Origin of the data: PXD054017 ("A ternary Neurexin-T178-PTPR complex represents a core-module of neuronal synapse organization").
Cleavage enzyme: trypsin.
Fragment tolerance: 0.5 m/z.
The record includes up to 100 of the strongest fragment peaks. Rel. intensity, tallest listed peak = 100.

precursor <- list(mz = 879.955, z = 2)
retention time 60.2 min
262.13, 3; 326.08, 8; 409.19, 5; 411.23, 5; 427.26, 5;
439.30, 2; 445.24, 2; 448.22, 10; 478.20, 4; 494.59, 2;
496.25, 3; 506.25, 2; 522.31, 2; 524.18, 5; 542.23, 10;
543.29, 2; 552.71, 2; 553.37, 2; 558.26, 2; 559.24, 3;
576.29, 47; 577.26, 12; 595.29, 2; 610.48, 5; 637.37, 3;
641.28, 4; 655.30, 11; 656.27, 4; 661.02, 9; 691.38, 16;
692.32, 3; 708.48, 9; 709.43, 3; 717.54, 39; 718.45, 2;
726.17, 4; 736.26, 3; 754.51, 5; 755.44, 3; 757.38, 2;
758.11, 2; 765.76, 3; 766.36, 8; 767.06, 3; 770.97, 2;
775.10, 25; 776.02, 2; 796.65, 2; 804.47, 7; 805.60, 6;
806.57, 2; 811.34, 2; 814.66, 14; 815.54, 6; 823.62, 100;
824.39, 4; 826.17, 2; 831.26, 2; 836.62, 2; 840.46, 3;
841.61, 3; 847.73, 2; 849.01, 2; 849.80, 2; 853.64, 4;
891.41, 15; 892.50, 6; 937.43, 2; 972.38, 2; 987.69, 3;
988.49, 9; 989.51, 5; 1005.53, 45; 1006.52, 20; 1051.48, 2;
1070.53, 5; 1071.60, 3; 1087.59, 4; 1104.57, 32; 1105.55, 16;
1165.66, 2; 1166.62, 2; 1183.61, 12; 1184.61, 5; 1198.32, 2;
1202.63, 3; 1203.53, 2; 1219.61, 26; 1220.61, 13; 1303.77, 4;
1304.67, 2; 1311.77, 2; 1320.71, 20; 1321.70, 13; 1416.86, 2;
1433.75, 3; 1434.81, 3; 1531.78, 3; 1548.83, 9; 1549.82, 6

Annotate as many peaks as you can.
ion	m/z
y2	262.13
y3	448.22
y4	576.29
y5	691.38
y6	804.47
y7	891.41
y8	1005.53
y9	1104.57
y10	1219.61
y10(2+)	610.48
y11	1320.71
y11(2+)	661.02
y12	1433.75
y12(2+)	717.54
y13	1548.83
y13(2+)	775.10
y14(2+)	823.62
b3	326.08
b4	439.30
b6	655.30
b7	754.51
b11	1183.61
b12	1311.77
y4-18	558.26
y4-17	559.24
y8-17	988.49
y9-17	1087.59
y10-17	1202.63
y12-18(2+)	708.48
y13-17	1531.78
y14-18(2+)	814.66
b5-18	522.31
b6-18	637.37
b9-18	937.43
b10-17	1051.48
b11-17	1166.62
a4	411.23
a8	840.46
y4 M+1	577.26
b6 M+1	656.27
y5 M+1	692.32
b7 M+1	755.44
y7 M+1	892.50
y8-17 M+1	989.51
y8 M+1	1006.52
y9 M+1	1105.55
b11 M+1	1184.61
y10-17 M+1	1203.53
y10 M+1	1220.61
y11 M+1	1321.70
y12 M+1	1434.81
y13 M+1	1549.82

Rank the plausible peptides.
IPDLTDVNSIDKWSR
Confidence: 99%
Competing matches: none found

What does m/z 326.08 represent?
The ion b3 gives the peak at m/z 326.08; it corresponds to the first 3 residues (IPD), charge 1+.

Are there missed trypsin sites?
1 altogether: after K12.

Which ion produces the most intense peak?
Ion: y14(2+). m/z: 823.62. Corresponds to the last 14 residues (PDLTDVNSIDKWSR), charge 2+.